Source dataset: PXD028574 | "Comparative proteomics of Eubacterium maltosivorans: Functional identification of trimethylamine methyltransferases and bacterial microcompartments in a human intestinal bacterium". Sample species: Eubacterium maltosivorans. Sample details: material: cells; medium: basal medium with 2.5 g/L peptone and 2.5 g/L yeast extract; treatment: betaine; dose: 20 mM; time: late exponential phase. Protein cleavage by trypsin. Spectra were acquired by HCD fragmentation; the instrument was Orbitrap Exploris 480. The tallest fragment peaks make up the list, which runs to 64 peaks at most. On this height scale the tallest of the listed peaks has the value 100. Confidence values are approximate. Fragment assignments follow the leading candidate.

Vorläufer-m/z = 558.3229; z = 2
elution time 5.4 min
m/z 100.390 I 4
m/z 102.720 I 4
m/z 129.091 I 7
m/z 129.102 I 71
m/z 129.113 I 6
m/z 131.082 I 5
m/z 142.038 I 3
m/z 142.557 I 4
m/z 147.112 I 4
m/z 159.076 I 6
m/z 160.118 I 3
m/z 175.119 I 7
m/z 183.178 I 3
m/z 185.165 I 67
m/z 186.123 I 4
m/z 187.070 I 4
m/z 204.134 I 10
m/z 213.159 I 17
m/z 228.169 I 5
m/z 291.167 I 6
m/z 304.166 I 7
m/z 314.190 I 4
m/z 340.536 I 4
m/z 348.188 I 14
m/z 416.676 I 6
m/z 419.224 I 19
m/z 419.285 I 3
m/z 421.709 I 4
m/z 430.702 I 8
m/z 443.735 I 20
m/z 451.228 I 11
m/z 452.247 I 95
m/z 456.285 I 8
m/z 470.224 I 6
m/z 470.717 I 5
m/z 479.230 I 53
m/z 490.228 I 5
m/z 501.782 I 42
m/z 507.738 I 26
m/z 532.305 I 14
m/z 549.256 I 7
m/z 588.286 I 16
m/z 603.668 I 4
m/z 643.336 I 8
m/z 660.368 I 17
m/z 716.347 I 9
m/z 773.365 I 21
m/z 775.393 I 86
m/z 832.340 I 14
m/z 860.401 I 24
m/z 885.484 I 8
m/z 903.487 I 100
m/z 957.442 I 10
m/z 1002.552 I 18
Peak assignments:
y1 +K: 147.112
y2 +G: 204.134
y3 +S: 291.167
y4 +G: 348.188
y5 +A: 419.224
y6 +L: 532.305
y7 +Q: 660.368
y8 +D: 775.393
y9 +K: 903.487
y9^2: 452.247
y10 +V: 1002.552
y10^2: 501.782
b2 +IV: 213.159
b4 +KD: 456.285
y1-H2O: 129.102
y2-H2O: 186.123
y7-NH3: 643.336
y9-H2O: 885.484
y9-NH3^2: 443.735
a2: 185.165
int VK: 228.169
Sequence: IVKDQLAGSGK
Reliability: 99%
Mods: none; Formula: C48H86N14O16; Monoisotopic mass: 1114.6346 Da; Explained intensity: 67%; Cleavages seen: 10 of 10; Protein: Pyridine nucleotide-disulfide oxidoreductase (CPZ25_009030, A0A4P9C7M9); Position in protein: 325-335; Species: Eubacterium maltosivorans; Stretches of unproven order: none